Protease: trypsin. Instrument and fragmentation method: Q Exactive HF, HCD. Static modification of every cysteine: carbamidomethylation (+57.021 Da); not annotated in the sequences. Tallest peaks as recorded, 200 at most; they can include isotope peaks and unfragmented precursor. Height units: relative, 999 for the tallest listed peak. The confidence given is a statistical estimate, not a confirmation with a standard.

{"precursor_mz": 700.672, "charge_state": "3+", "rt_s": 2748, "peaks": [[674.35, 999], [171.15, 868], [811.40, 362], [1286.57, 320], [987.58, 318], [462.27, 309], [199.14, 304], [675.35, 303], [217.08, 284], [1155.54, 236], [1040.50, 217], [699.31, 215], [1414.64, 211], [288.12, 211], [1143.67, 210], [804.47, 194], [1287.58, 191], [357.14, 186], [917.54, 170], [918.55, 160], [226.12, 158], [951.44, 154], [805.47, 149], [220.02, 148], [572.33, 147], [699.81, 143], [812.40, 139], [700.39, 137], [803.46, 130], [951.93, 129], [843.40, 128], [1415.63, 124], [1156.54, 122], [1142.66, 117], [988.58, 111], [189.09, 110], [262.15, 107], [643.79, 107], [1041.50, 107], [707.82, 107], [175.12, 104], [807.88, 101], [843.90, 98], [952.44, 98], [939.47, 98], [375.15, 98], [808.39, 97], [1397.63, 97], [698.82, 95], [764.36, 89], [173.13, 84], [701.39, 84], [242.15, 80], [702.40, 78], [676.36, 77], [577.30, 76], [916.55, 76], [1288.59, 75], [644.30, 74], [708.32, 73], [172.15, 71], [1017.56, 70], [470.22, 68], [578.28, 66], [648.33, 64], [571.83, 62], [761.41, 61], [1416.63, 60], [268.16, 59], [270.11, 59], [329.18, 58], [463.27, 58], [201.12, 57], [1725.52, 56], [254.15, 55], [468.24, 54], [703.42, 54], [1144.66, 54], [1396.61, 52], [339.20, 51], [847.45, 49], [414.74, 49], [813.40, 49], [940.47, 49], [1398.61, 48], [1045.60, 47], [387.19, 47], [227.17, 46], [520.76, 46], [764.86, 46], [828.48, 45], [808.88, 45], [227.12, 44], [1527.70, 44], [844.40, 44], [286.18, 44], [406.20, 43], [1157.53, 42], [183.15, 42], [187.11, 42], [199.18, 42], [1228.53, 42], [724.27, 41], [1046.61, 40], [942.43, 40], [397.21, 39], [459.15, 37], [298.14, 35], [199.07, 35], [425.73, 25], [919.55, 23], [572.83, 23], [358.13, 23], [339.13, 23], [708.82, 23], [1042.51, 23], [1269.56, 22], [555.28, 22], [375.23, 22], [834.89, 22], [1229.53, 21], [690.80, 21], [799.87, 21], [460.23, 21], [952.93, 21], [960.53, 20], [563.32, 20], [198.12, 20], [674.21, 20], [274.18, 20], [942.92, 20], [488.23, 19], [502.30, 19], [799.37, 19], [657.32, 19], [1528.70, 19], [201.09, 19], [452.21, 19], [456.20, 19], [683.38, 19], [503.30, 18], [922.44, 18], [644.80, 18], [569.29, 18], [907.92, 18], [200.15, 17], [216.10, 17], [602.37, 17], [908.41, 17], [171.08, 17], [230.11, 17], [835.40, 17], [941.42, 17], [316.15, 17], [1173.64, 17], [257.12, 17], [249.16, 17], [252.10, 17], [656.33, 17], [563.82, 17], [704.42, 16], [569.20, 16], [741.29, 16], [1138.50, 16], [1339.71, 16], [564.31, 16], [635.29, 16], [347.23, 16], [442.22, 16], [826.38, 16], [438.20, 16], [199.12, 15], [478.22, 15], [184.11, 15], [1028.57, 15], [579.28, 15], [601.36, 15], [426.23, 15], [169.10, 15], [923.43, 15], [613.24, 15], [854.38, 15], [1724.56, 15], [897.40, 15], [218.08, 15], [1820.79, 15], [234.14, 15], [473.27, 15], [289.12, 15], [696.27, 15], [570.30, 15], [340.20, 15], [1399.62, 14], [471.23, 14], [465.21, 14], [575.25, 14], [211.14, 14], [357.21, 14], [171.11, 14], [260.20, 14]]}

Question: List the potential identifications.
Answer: VVSEASIQMDTQHPDSISR - 99%

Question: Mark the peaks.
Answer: y1 175.12, y2 262.15, y3 375.23, y4 462.27, y5 577.30, y6 674.35, y7 811.40, y7(2+) 406.20, y8 939.47, y9 1040.50, y9(2+) 520.76, y10 1155.54, y10(2+) 578.28, y11 1286.57, y11(2+) 643.79, y12 1414.64, y12(2+) 707.82, y13 1527.70, y13(2+) 764.36, y14(2+) 807.88, y15(2+) 843.40, y16(2+) 907.92, y17(2+) 951.44, b2 199.14, b3 286.18, y6-H2O 656.33, y6-NH3 657.32, y8-NH3 922.44, y10-NH3 1138.50, y11-NH3 1269.56, y11-NH3(2+) 635.29, y12-H2O 1396.61, y12-H2O(2+) 698.82, y14-NH3(2+) 799.37, y15-NH3(2+) 834.89, y17-H2O(2+) 942.43, y17-NH3(2+) 942.92, b3-H2O 268.16, b4-H2O 397.21, b5-H2O 468.24, b6-H2O 555.28, b16-H2O(2+) 854.38, a2 171.15, VS-H2O internal 169.10, SI-CO internal 173.13, VS internal 187.11, SE-CO internal 189.09, SE-H2O internal 199.07, EA internal 201.09, SI internal 201.12, SE internal 217.08, TQ internal 230.11, IQ internal 242.15, SEA-H2O internal 270.11, SEA internal 288.12, VSE-H2O internal 298.14, VSE internal 316.15, SIQ internal 329.18, SEAS internal 375.15, VSEA internal 387.19, a2 13C 172.15, b2 13C 200.15, SE internal 13C 218.08, SEA internal 13C 289.12, y4 13C 463.27, y11(2+) 13C 644.30, y11(2+) 13C2 644.80, y6 13C 675.35, y6 13C2 676.36, y12(2+) 13C 708.32, y12(2+) 13C2 708.82, y13(2+) 13C 764.86, y14-NH3(2+) 13C 799.87, y14(2+) 13C 808.39, y7 13C 812.40, y7 13C2 813.40, y15-NH3(2+) 13C 835.40, y15(2+) 13C 843.90, y15(2+) 13C2 844.40, y8 13C 940.47, y17(2+) 13C 951.93, y17(2+) 13C2 952.44, y9 13C 1041.50, y9 13C2 1042.51, y10 13C 1156.54, y11 13C 1287.58, y11 13C2 1288.59, y12 13C 1415.63, y12 13C2 1416.63, y13 13C 1528.70
Another precursor seems to contribute: AANPQITTVEVVR, 2+, precursor 699.39. Ions: b3 257.12, y4 502.30, y5 601.36, y7 803.46, y8 916.55